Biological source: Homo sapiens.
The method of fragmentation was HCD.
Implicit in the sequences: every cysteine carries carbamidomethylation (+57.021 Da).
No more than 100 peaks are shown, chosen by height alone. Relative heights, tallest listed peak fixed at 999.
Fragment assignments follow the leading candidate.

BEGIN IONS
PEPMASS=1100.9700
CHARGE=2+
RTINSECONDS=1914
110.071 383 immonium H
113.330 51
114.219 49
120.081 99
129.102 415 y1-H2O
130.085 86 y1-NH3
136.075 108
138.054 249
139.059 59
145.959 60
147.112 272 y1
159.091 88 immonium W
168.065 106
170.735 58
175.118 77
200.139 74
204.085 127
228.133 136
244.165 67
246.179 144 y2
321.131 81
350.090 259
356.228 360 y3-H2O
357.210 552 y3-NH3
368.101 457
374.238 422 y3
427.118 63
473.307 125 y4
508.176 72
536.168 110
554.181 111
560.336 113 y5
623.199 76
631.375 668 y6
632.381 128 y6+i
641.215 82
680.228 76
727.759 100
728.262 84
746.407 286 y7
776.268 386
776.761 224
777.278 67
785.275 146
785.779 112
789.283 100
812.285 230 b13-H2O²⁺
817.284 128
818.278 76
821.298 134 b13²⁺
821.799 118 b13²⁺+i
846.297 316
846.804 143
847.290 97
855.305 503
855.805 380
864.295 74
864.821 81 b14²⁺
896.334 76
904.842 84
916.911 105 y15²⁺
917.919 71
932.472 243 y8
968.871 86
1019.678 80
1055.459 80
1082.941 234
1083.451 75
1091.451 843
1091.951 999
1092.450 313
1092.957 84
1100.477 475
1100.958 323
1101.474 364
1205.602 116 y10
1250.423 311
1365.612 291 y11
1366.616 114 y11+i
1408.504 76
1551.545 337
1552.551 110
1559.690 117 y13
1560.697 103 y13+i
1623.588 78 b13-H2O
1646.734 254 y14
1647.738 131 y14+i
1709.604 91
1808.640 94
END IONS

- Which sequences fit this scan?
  {"CAHWSGHCCLWDASVQVK": "90%"}

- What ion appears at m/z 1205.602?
  That peak, m/z 1205.602, is y10: the last 10 residues (CLWDASVQVK), charge 1+.

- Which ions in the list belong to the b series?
  b13 and b14.